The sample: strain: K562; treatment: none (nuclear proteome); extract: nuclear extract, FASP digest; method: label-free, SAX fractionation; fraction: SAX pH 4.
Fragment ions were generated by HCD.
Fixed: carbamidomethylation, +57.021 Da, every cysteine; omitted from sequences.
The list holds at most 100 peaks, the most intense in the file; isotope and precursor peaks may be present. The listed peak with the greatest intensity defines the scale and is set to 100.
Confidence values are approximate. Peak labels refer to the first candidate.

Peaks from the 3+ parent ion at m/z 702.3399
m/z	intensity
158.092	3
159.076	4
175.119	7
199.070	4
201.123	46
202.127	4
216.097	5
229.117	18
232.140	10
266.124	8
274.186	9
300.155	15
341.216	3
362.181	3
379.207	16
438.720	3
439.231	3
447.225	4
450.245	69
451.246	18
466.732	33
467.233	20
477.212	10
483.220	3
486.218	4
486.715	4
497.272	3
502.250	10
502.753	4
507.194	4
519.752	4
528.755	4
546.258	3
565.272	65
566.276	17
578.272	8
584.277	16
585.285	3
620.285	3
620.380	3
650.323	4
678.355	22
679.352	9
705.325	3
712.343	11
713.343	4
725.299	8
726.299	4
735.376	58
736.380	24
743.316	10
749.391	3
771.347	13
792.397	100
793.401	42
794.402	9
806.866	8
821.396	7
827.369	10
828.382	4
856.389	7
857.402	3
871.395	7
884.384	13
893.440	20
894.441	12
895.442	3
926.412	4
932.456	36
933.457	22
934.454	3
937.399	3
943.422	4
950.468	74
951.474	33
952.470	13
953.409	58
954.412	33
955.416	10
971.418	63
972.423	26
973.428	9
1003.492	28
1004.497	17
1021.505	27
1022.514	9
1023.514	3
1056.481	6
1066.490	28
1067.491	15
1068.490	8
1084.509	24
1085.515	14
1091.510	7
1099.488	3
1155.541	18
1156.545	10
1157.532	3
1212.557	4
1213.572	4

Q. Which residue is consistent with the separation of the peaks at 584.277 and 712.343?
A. The gap comes to 128.066. The residue that fits is glutamine (Q), residue mass 128.059.

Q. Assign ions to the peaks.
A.
| m/z | ion |
|---|---|
| 175.119 | y_1 |
| 232.140 | y_2 |
| 379.207 | y_3 |
| 450.245 | y_4 |
| 565.272 | y_5 |
| 678.355 | y_6 |
| 735.376 | y_7 |
| 792.397 | y_8 |
| 893.440 | y_9 |
| 950.468 | y_10 |
| 1021.505 | y_11 |
| 229.117 | b_2 |
| 300.155 | b_3 |
| 447.225 | b_4 |
| 584.277 | b_5 |
| 712.343 | b_6 |
| 827.369 | b_7 |
| 884.384 | b_8 |
| 971.418 | b_9 |
| 486.218 | b_9++ |
| 1084.509 | b_10 |
| 1155.541 | b_11 |
| 578.272 | b_11++ |
| 1212.557 | b_12 |
| 828.382 | b_17++ |
| 158.092 | y_1-NH3 |
| 362.181 | y_3-NH3 |
| 932.456 | y_10-H2O |
| 466.732 | y_10-H2O++ |
| 1003.492 | y_11-H2O |
| 502.250 | y_11-H2O++ |
| 953.409 | b_9-H2O |
| 477.212 | b_9-H2O++ |
| 1066.490 | b_10-H2O |
| 705.325 | b_15-H2O++ |
| 201.123 | a_2 |
| 856.389 | a_8 |
| 943.422 | a_9 |
| 159.076 | int. GT |
| 216.097 | int. GTG |
| 266.124 | int. HQ |
| 202.127 | a_2 isotope |
| 451.246 | y_4 isotope |
| 467.233 | y_10-H2O++ isotope |
| 486.715 | b_9++ isotope |
| 502.753 | y_11-H2O++ isotope |
| 566.276 | y_5 isotope |
| 585.285 | b_5 isotope |
| 713.343 | b_6 isotope |
| 736.380 | y_7 isotope |
| 793.401 | y_8 isotope |
| 794.402 | y_8 2nd isotope |
| 894.441 | y_9 isotope |
| 895.442 | y_9 2nd isotope |
| 933.457 | y_10-H2O isotope |
| 934.454 | y_10-H2O 2nd isotope |
| 951.474 | y_10 isotope |
| 952.470 | y_10 2nd isotope |
| 954.412 | b_9-H2O isotope |
| 955.416 | b_9-H2O 2nd isotope |
| 972.423 | b_9 isotope |
| 973.428 | b_9 2nd isotope |
| 1004.497 | y_11-H2O isotope |
| 1022.514 | y_11 isotope |
| 1023.514 | y_11 2nd isotope |
| 1067.491 | b_10-H2O isotope |
| 1068.490 | b_10-H2O 2nd isotope |
| 1085.515 | b_10 isotope |
| 1156.545 | b_11 isotope |

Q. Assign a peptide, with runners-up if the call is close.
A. DIAFHQDGSLAGTGGLDAFGR
How sure: confident

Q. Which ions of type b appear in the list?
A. b2, b3, b4, b5, b6, b7, b8, b9, b10, b11, b12 and b17.

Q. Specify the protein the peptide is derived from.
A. U4/U6 small nuclear ribonucleoprotein Prp4 (PRPF4, O43172), residues 370 to 390.

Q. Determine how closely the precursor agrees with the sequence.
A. The expected m/z is 702.3397, making the error +0.2 ppm.

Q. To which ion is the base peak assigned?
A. Peak at m/z 792.397, assigned y_8: the last 8 residues (GGLDAFGR), charge 1+.